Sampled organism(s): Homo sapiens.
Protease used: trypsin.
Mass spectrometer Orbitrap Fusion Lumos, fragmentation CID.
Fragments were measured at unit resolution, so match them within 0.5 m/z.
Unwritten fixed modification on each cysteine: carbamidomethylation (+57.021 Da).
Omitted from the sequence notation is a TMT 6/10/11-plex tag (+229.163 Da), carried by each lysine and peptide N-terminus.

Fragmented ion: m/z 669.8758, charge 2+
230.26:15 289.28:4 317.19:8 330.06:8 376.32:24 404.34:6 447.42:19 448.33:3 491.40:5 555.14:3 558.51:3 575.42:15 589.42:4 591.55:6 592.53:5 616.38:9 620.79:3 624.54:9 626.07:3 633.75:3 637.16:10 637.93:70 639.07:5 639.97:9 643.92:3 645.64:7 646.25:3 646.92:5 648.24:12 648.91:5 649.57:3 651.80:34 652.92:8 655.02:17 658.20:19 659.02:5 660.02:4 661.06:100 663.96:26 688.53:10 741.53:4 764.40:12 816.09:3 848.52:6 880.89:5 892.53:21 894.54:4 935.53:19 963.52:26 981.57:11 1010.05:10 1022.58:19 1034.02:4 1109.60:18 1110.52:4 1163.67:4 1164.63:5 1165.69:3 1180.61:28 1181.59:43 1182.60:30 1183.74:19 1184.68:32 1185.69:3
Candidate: SSSCLQAK
Probability: 0.99
Alternative assignments: none
Modified residues: only the fixed ones
Molecular formula: C50[13C]8H101N13[15N]2O18S
Explained intensity: 35%
Bond coverage: 7 of 7
Taxon: Homo sapiens
Measured neutral mass: 1337.737 Da
Order not shown by the fragments: none
Fragment annotation: 289.28 [a1] | 317.19 [b1] | 376.32 [y1 or a2] | 404.34 [b2] | 447.42 [y2] | 448.33 [y2 iso1] | 491.40 [b3] | 575.42 [y3] | 661.06 [p-H2O++] | 688.53 [y4] | 764.40 [b5] | 848.52 [y5] | 892.53 [b6] | 935.53 [y6] | 963.52 [b7] | 1022.58 [y7]